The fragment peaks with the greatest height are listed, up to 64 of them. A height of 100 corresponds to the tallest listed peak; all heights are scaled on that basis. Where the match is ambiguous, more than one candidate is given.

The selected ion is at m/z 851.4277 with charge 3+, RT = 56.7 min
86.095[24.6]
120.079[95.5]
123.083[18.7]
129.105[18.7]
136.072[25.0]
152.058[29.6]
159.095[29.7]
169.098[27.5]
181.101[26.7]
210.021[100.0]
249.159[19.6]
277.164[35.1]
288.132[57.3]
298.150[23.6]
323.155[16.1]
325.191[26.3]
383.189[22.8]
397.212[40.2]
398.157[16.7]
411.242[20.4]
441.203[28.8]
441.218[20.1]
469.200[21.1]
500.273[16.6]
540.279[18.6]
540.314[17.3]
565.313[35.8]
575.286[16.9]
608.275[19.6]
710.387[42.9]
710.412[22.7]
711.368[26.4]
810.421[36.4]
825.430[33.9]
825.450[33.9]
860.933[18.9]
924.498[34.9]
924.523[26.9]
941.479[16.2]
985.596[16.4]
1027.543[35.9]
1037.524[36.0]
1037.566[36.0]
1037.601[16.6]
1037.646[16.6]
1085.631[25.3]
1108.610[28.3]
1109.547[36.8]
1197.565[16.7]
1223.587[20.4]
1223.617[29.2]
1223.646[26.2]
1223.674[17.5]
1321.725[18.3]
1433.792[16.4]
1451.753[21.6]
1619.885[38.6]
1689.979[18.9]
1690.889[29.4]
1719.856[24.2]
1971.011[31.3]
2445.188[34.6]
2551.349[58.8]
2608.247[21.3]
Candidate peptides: {"ASFYLYSTPAEVDALVDGLEHVR": "99%"}
Mods: none | Formula: C116H174N28O37 | Cleavages seen: 13 of 22 | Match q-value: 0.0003
Fragment annotation: 86.10: Imm-L/I | 120.08: Imm-F | 288.13: b3-H2O | 411.24: y3 | 469.20: b4 | 540.28: y4 | 710.39: y6 | 810.42: y15²⁺ | 825.43: y7 | 860.93: y16²⁺ | 924.50: y8 | 1037.57: y9 | 1108.61: y10 | 1223.65: y11 | 1451.75: y13 | 1971.01: y18

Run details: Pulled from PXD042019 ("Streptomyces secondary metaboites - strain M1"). In terms of species, the sample is from Streptomyces globisporus. Recorded for this sample: strain: M1 (rhizosphere isolate); material: mycelium (intracellular proteins); time: 3 days; extract: tryptic/Lys-C peptides of TCA-precipitated protein. Digestion was done with trypsin. Instrument = TripleTOF 5600.